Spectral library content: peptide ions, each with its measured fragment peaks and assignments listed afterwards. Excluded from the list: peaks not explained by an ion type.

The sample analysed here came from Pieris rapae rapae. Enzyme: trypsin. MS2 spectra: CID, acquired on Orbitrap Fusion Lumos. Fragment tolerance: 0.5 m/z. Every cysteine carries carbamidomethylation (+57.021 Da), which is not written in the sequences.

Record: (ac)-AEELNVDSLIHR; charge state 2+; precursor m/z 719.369
312.1 336 y2
372.0 682 b3
425.2 261 y3
485.2 349 b4
533.9 321 y9^2
589.3 214 y10-H2O^2
598.4 347 y10^2
625.3 412 y5
663.1 179 y11^2
698.2 970 b6
710.5 900 prec-H2O^2
740.3 999 y6
741.2 400 y6 iso1
839.4 464 y7
840.2 215 y7 iso1
953.5 954 y8
954.4 363 y8 iso1
995.3 250 b9-H2O
1066.5 206 y9
Certainty: 0.99

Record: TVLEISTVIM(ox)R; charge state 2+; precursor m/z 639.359
435.2 185 y3
443.1 169 b4
534.4 140 y4
556.3 228 b5
630.0 999 prec-H2O^2
722.3 307 y6
835.3 166 y7
1077.6 174 y9
Certainty: 0.99